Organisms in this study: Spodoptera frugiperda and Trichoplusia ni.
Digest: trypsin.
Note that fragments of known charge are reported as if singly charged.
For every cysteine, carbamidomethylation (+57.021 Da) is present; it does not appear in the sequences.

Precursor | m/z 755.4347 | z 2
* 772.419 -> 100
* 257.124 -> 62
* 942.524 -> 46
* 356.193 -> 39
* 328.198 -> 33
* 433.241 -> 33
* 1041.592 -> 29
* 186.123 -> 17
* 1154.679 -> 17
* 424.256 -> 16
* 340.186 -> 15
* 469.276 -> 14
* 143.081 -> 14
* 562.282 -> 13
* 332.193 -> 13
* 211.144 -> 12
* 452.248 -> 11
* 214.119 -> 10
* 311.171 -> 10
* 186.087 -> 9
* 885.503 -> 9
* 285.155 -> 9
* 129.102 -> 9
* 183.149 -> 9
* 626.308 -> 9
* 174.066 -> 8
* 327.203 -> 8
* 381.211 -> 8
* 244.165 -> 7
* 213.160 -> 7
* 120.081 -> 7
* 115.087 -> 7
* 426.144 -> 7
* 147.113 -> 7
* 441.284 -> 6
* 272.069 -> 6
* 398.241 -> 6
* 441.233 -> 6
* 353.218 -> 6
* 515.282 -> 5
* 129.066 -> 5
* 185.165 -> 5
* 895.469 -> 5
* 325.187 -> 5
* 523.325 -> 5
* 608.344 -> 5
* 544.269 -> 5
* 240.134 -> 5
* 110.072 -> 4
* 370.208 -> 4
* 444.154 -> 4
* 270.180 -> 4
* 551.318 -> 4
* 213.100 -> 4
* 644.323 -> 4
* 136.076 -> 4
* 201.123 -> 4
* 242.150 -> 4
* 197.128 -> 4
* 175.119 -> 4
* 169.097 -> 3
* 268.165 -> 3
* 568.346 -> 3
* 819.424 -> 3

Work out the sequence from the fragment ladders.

The precursor at m/z 755.4347, charge 2+, has a neutral mass of 1508.855 Da.

We read the y series from the C-terminus, starting from water plus a proton (19.018):
y1 147.113: +128.095 = K
y3 332.193: +185.080 = a mass that would fit A + N, or G + Q
y4 433.241: +101.048 = T
y5 562.282: +129.041 = E
y7 772.419: +210.137 = a mass that would fit L/I + P
y8 885.503: +113.084 = L/I
y9 942.524: +57.021 = G
y10 1041.592: +99.068 = V
y11 1154.679: +113.087 = L/I
How far from the last y ion to MH+? 355.18 = an unassigned stretch

The b series goes from the N-terminus, and its starting value is a proton (1.007):
b2 143.081: +142.074 = tentatively A + A
b3 257.124: +114.043 = N
b4 356.193: +99.069 = V
b5 469.276: +113.083 = L/I
b6 568.346: +99.070 = V

These singly charged ions give only part of the sequence: {142.074}NVLVGL{210.137}ET{185.080}K. L is written for L/I.

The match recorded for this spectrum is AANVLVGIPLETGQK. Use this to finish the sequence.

- AA: calculated 142.074, observed 142.074
- PL: calculated 210.137, observed 210.137
- GQ: calculated 185.080, observed 185.080
Total: 1508.856 Da calculated, 1508.855 Da from the precursor.

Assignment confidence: 99%
Ions assigned: 115.087 [a2], 129.102 [y1-H2O], 143.081 [b2], 147.113 [y1], 183.149 [internal-IP-CO], 185.165 [internal-VL-CO], 186.087 [internal-AN], 186.123 [internal-NV-CO], 211.144 [internal-IP], 213.160 [internal-VL], 214.119 [internal-NV], 257.124 [b3], 268.165 [internal-GIP], 270.180 [internal-LVG], 285.155 [internal-ANV], 327.203 [internal-NVL], 328.198 [a4], 332.193 [y3], 340.186 [internal-PLE], 356.193 [b4], 398.241 [internal-ANVL], 433.241 [y4], 441.233 [internal-PLET], 441.284 [a5], 452.248 [b5-NH3], 469.276 [b5], 544.269 [y5-H2O], 551.318 [b6-NH3], 562.282 [y5], 568.346 [b6], 608.344 [b7-NH3], 772.419 [y7], 885.503 [y8], 942.524 [y9], 1041.592 [y10], 1154.679 [y11]